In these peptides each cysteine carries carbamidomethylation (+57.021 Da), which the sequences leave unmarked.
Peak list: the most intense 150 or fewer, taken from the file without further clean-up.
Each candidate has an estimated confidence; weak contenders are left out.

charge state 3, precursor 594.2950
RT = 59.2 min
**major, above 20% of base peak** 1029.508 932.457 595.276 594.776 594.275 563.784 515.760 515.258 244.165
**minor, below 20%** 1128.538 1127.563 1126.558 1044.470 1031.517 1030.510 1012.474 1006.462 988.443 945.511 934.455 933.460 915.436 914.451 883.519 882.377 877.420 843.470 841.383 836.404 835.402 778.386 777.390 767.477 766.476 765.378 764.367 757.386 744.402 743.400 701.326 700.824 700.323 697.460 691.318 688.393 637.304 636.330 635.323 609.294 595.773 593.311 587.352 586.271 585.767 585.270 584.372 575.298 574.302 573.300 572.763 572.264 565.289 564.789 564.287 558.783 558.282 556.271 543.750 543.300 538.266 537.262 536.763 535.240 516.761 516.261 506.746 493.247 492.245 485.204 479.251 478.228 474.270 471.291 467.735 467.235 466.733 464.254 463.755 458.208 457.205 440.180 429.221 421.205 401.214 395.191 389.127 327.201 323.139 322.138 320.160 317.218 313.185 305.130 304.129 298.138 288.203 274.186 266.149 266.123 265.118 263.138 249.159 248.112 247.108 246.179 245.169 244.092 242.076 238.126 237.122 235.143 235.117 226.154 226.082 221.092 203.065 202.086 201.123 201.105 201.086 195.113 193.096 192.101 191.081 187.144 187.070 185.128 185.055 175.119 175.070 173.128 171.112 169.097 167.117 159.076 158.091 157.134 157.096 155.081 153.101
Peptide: YTGYVAPPPAEPHPER
Match confidence: 99%
Modifications: none
Elemental formula: C82H117N21O24
Error: +2.9 ppm
Explained intensity: 51%
Source protein: Glycosyl transferase family 28 C-terminal domain-containing protein (SPO0551, Q5LVZ3)
Position in protein: 190-205
Fragment annotation: 175.12 is y1, 401.21 is y3, 538.27 is y4, 635.32 is y5, 764.37 is y6, 835.40 is y7, 932.46 is y8, 466.73 is y8^2+, 1029.51 is y9, 515.26 is y9^2+, 1126.56 is y10, 563.78 is y10^2+, 265.12 is b2, 322.14 is b3, 485.20 is b4, 158.09 is y1-NH3, 914.45 is y8-H2O, 915.44 is y8-NH3, 1012.47 is y9-NH3, 506.75 is y9-NH3^2+, 247.11 is b2-H2O, 304.13 is b3-H2O, 1128.54 is b11-H2O, 237.12 is a2, 457.21 is a4, 159.08 is int. TG, 167.12 is int. PP-CO, 169.10 is int. AP, 171.11 is int. VA, 193.10 is int. GY-CO, 195.11 is int. PP, 201.09 is int. AE, 221.09 is int. GY, 235.12 is int. PH, 235.14 is int. YV-CO, 263.14 is int. YV, 266.15 is int. APP, 298.14 is int. PAE, 320.16 is int. GYV, 395.19 is int. PPAE, 421.21 is int. TGYV, 492.25 is int. PPPAE, 238.13 is a2 isotope, 248.11 is b2-H2O isotope, 305.13 is b3-H2O isotope, 323.14 is b3 isotope, 458.21 is a4 isotope, 467.24 is y8^2+ isotope, 467.74 is y8^2+ 2nd isotope, 493.25 is int. PPPAE isotope, 515.76 is y9^2+ isotope, 516.26 is y9^2+ 2nd isotope, 516.76 is y9^2+ 3rd isotope, 564.29 is y10^2+ isotope, 564.79 is y10^2+ 2nd isotope, 565.29 is y10^2+ 3rd isotope, 636.33 is y5 isotope, 836.40 is y7 isotope, 933.46 is y8 isotope, 1030.51 is y9 isotope, 1031.52 is y9 2nd isotope, 1127.56 is y10 isotope

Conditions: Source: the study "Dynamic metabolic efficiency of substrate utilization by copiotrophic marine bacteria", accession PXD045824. The study covers Alteromonas macleodii and Ruegeria pomeroyi DSS-3. Sample conditions: strain: DSS-3; material: cells; medium: acetate. Proteolytic enzyme: trypsin. The instrument was Orbitrap Fusion.